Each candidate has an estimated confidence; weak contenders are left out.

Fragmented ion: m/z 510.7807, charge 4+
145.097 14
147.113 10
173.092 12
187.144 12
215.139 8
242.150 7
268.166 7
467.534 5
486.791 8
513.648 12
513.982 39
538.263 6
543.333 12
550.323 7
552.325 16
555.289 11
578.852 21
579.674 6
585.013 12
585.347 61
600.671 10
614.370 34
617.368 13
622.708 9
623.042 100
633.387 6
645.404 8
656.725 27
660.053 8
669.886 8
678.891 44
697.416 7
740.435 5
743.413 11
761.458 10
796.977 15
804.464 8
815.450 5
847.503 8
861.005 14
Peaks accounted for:
  147.113 y1
  486.791 y7++
  543.333 y8++
  578.852 y9++
  614.370 y10++
  678.891 y11++
  743.413 y12++
  242.150 b2
  555.289 b6
  669.886 y11-H2O++
  538.263 b6-NH3
Candidates:
1. LQAGNAEEAALWRDLVRK (90%)
Calculated mass: 2039.0912 Da
Error: +1.2 ppm
Backbone bonds with an ion: 8 of 17
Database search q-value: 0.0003
Protein match: Pleckstrin homology domain-containing family M member 1 (PLEKHM1, Q9Y4G2)
Stretches of unproven order: L1-Q2, A3-A6, W12-R17

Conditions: Organisms in this study: Homo sapiens and Mus musculus. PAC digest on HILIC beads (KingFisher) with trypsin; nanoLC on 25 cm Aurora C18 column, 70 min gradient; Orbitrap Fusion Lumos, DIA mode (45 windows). Experimental condition: genotype: JMJD5 wild type. Digestion enzyme: trypsin. Instrument: Orbitrap Fusion Lumos, HCD.